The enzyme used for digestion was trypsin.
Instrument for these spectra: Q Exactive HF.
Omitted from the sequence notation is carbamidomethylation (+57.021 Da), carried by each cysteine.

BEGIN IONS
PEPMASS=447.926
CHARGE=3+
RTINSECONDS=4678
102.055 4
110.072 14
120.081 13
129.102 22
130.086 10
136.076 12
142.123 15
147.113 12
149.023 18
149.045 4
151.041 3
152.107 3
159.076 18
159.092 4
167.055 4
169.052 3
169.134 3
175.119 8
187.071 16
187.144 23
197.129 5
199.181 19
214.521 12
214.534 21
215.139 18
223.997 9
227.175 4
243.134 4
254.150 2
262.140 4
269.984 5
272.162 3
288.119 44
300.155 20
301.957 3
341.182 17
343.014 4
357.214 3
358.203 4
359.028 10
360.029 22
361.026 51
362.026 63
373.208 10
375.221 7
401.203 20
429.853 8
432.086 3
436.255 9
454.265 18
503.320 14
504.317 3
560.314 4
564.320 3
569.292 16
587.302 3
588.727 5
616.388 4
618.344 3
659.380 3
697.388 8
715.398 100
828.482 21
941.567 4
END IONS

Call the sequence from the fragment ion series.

For precursor m/z 447.926 and charge 3+: neutral mass 1340.756 Da.

The y ions, taken from the C-terminus, build up from water plus a proton (19.018):
y1 147.113: +128.095 = K
y2 262.140: +115.027 = D
y3 375.221: +113.081 = L/I
y4 503.320: +128.099 = K
y5 618.344: +115.024 = D
y6 715.398: +97.054 = P
y7 828.482: +113.084 = L/I
y8 941.567: +113.085 = L/I
How far from the last y ion to MH+? 400.20 = a stretch of undetermined residues

We read the b series from the N-terminus, starting from a proton (1.007):
b2 215.139: +214.132 = tentatively L/I + T, order unknown
b3 272.162: +57.023 = G
b4 401.203: +129.041 = E

From these steps alone: [gap 214.132]GELLPDKLDK. Read L as L or I.

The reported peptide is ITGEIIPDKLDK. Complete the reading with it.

- IT: calculated 214.132, observed 214.132
Its calculated mass is 1340.755 Da, and the precursor gives 1340.756.

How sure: 99%
What each peak is: 147.113 is y1; 262.140 is y2; 375.221 is y3; 503.320 is y4; 618.344 is y5; 715.398 is y6; 358.203 is y6 2+; 828.482 is y7; 941.567 is y8; 564.320 is y10 2+; 215.139 is b2; 272.162 is b3; 401.203 is b4; 129.102 is y1-H2O; 130.086 is y1-NH3; 357.214 is y3-H2O; 697.388 is y6-H2O; 197.129 is b2-H2O; 254.150 is b3-H2O; 187.144 is a2; 373.208 is a4; 288.119 is int(TGE); 300.155 is int(GEI); 341.182 is int(PDK); 454.265 is int(IPDK); 569.292 is int(PDKLD); 102.055 is imm E